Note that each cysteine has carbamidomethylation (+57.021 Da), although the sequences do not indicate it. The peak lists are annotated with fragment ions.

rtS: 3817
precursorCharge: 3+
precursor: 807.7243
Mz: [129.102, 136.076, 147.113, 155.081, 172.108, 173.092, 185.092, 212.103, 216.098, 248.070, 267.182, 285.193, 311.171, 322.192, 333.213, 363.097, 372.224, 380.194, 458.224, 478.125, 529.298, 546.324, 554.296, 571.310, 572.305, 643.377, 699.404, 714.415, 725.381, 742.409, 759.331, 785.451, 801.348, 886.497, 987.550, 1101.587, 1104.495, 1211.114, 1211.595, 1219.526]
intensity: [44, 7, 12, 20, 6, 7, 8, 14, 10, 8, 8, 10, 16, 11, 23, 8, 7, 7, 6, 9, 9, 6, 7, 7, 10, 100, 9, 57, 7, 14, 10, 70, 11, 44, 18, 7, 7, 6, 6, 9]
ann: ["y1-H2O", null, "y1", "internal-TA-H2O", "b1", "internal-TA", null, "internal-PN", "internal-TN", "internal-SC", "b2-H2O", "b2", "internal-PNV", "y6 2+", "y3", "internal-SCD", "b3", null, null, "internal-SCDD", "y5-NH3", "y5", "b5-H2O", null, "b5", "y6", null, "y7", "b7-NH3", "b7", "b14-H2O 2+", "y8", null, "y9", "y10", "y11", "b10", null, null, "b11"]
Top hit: [+43.0058]-KLSEAGLSCDDTNTTAAPNVSVK
Estimated probability: 90%
Other candidates: none close
Modified residues: carbamylation on the N-terminus
Monoisotopic mass: 2420.1489 Da
Matched intensity: 90%
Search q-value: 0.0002
Source protein: Protein purity of essence (LOC113494523, A0A7E5VK81)
Residues: 96-118
Species: Trichoplusia ni

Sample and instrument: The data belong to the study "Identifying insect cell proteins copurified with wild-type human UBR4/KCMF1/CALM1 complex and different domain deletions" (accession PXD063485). Sampled organism(s): Trichoplusia ni. Recorded for this sample: strain: High Five cells; material: purified recombinant human UBR4/KCMF1/CALM1 complex with copurified insect proteins; extract: HisTrap affinity and size-exclusion purification. Protease for the digest: trypsin. These are HCD spectra acquired on Orbitrap Exploris 480.